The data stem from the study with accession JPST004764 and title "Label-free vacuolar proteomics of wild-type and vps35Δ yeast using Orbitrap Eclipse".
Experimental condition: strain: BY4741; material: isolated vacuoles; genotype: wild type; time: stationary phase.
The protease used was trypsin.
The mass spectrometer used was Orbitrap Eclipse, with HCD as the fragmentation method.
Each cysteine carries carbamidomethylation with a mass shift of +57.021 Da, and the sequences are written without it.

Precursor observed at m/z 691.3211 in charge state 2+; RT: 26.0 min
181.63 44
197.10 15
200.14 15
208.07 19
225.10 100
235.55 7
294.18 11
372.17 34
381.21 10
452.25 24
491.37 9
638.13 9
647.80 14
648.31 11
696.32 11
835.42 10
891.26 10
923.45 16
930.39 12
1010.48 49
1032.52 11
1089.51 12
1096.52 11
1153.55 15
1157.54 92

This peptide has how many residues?
The peptide has 12 residues.

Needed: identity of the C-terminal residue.
It is lysine (K).

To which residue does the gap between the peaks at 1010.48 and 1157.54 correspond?
Between the peaks lies a gap of 147.06, matching phenylalanine (F), for which the residue mass is 147.07.

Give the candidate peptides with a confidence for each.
{"SHFSNLEDASFK": 0.99}

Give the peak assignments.
294.18: y2
381.21: y3
452.25: y4
696.32: y6
923.45: y8
1010.48: y9
1157.54: y10
647.80: y11^2+
225.10: b2
372.17: b3
930.39: b8
197.10: a2